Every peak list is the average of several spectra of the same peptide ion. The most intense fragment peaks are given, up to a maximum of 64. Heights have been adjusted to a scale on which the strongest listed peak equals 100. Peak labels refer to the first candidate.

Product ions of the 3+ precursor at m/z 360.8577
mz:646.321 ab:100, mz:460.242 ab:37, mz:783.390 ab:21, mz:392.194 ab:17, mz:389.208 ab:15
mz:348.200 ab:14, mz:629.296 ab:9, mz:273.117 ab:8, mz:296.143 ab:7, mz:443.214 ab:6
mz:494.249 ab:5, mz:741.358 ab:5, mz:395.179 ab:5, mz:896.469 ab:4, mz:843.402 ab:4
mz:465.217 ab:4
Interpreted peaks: 389.208 = y3; 460.242 = y4; 646.321 = y5; 783.390 = y6; 392.194 = y6++; 896.469 = y7; 273.117 = y2-NH3; 443.214 = y4-NH3; 629.296 = y5-NH3; 348.200 = int PLH; 395.179 = int HWA; 494.249 = int HWAV
Best match: SPLHWAVDR - 0.99
Molecular formula: C49H73N15O13 | Intensity explained: 92% | Cleavages seen: 5 of 8 | Order not shown by the fragments: S1-P2, V7-R9

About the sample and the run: Source species: Zea mays. Fragmentation: CID.